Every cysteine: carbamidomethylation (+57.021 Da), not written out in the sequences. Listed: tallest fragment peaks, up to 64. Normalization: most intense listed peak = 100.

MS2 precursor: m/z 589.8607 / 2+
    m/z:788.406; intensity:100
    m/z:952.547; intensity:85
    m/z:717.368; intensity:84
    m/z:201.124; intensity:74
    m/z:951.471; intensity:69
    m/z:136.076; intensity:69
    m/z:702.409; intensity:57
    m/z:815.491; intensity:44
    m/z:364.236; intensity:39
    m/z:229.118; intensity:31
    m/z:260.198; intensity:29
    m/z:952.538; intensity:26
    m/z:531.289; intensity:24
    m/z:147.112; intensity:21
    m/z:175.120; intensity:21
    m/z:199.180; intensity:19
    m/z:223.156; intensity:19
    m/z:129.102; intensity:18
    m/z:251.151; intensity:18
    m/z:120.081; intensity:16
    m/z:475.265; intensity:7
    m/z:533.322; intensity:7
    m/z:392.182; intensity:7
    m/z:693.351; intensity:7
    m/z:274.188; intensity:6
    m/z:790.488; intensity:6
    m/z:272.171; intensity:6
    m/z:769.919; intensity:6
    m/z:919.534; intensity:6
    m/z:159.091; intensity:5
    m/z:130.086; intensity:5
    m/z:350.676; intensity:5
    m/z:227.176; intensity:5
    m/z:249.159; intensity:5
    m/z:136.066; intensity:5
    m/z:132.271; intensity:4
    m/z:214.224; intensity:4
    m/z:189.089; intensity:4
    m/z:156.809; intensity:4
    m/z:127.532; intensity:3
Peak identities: 147.112 [y(1)] | 260.198 [y(2)] | 702.409 [y(6)] | 815.491 [y(7)] | 952.547 [y(8)] | 533.322 [y(9) 2+] | 227.176 [b(2)] | 364.236 [b(3)] | 790.488 [b(7)] | 919.534 [b(8)] | 129.102 [y(1)-H2O] | 130.086 [y(1)-NH3] | 199.180 [a(2)]
Possible sequences:
* LIHILAEELK (confidence 99%)
Elemental formula: C55H95N13O15
Precursor mass error: -0.2 ppm
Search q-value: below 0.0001
Organism: Trichoplusia ni

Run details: Species in the dataset: Spodoptera frugiperda and Trichoplusia ni. Experimental condition: strain: High Five; material: cells; extract: tryptic peptides, high pH reversed-phase prefractionated; method: MaxQuant Andromeda peak list, HCD FTMS. Proteins were subjected to digestion with trypsin. The peak lists were processed by MaxQuant, which moves fragments of known charge to their 1+ m/z.